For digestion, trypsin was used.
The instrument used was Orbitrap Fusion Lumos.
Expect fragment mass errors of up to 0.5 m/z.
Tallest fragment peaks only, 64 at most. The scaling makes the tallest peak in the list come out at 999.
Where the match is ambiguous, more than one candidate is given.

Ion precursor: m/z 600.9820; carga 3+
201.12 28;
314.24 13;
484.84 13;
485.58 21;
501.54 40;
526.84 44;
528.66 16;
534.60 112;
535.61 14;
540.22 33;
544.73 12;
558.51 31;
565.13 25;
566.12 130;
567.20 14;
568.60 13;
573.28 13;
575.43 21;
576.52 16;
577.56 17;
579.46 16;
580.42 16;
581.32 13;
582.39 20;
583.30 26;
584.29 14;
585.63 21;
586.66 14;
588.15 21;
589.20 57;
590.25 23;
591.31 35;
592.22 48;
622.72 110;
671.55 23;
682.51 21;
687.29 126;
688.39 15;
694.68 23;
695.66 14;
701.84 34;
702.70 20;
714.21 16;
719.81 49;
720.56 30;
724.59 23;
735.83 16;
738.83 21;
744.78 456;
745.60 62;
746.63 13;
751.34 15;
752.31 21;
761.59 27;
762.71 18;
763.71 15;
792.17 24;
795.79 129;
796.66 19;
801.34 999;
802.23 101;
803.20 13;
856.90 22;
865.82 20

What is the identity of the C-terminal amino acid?
Arginine (R).

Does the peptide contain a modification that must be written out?
Modifications to report: none.

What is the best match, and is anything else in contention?
#1 AEIDEIESVVAGVKGER | 0.99

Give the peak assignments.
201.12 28 b2;
314.24 13 ?;
484.84 13 ?;
485.58 21 ?;
501.54 40 y10++;
526.84 44 ?;
528.66 16 ?;
534.60 112 y15+++ or b10-H2O++;
535.61 14 ?;
540.22 33 b5-H2O;
544.73 12 ?;
558.51 31 ?;
565.13 25 ?;
566.12 130 y11++;
567.20 14 ?;
568.60 13 ?;
573.28 13 ?;
575.43 21 ?;
576.52 16 ?;
577.56 17 ?;
579.46 16 ?;
580.42 16 ?;
581.32 13 ?;
582.39 20 ?;
583.30 26 ?;
584.29 14 ?;
585.63 21 ?;
586.66 14 ?;
588.15 21 ?;
589.20 57 ?;
590.25 23 ?;
591.31 35 ?;
592.22 48 ?;
622.72 110 y12++;
671.55 23 ?;
682.51 21 ?;
687.29 126 y13++;
688.39 15 ?;
694.68 23 ?;
695.66 14 ?;
701.84 34 ?;
702.70 20 ?;
714.21 16 ?;
719.81 49 ?;
720.56 30 ?;
724.59 23 ?;
735.83 16 ?;
738.83 21 ?;
744.78 456 y14++;
745.60 62 ?;
746.63 13 ?;
751.34 15 ?;
752.31 21 ?;
761.59 27 ?;
762.71 18 ?;
763.71 15 ?;
792.17 24 ?;
795.79 129 ?;
796.66 19 ?;
801.34 999 y15++;
802.23 101 ?;
803.20 13 ?;
856.90 22 ?;
865.82 20 ?

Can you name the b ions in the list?
b2.

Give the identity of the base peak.
Ion: y15++. m/z: 801.34. Corresponds to the last 15 residues (IDEIESVVAGVKGER), charge 2+.